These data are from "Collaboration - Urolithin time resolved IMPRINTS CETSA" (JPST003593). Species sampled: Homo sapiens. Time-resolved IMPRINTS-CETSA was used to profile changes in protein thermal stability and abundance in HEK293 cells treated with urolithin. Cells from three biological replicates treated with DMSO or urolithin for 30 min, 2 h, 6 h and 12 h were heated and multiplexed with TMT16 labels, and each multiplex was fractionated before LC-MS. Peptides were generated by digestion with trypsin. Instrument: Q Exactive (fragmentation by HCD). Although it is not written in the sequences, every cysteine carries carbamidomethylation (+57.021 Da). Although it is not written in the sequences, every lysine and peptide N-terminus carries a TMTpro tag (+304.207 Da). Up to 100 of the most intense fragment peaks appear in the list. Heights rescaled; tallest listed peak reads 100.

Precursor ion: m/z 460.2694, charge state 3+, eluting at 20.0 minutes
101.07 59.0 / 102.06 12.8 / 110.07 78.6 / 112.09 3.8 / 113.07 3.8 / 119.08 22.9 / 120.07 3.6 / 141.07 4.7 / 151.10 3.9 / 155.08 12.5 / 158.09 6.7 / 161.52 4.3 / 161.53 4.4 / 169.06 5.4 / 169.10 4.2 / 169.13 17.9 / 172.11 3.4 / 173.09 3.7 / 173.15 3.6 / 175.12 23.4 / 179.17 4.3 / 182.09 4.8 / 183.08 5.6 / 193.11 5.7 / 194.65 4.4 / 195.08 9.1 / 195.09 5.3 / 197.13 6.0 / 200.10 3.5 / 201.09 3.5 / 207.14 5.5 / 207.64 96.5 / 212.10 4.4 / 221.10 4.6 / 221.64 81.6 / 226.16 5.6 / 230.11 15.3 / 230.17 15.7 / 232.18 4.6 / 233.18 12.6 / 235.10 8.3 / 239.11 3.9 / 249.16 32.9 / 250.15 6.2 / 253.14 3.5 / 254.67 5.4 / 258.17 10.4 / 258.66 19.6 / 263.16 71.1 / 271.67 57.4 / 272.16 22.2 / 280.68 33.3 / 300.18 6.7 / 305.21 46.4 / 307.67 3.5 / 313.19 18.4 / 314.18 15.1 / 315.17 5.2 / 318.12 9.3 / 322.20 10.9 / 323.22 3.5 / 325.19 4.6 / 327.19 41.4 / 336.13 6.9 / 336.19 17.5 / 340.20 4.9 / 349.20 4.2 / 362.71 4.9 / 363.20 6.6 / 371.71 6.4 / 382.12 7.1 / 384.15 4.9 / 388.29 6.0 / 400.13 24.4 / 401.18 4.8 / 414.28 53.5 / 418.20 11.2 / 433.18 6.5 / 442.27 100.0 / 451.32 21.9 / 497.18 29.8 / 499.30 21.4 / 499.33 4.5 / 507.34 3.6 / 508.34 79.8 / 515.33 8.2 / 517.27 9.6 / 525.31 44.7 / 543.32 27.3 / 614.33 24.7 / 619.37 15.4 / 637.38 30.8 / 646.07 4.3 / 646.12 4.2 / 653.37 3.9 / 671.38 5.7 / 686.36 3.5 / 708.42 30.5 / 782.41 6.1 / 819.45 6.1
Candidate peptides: {"HTQAEGK": "secure"}
Modified residues: only the fixed ones | Theoretical neutral mass: 1377.7862 Da | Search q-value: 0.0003 | From protein: Acylphosphatase-1 (ACYP1, P07311) | Residues: 26-32 | Protein's organism: Homo sapiens
Peak annotations: 101.07 imm(Q) | 102.06 imm(E) | 110.07 imm(H) | 172.11 int(QA-CO) | 173.09 int(AE-CO) | 183.08 int(AE-H2O) | 200.10 int(QA) | 201.09 int(AE) | 212.10 int(TQ-H2O) | 221.64 b1(2+) | 226.16 y1(2+) | 230.11 int(TQ) | 254.67 y2(2+) | 263.16 b2-H2O(2+) | 272.16 b2(2+) | 305.21 whole tag | 327.19 b3-H2O(2+) | 336.19 b3(2+) | 362.71 b4-H2O(2+) | 371.71 b4(2+) | 414.28 a1 | 442.27 b1 | 451.32 y1 | 508.34 y2 | 515.33 a2 | 525.31 b2-H2O | 543.32 b2 | 619.37 y3-H2O | 637.38 y3 | 653.37 b3-H2O | 671.38 b3 | 708.42 y4 | 819.45 y5-NH3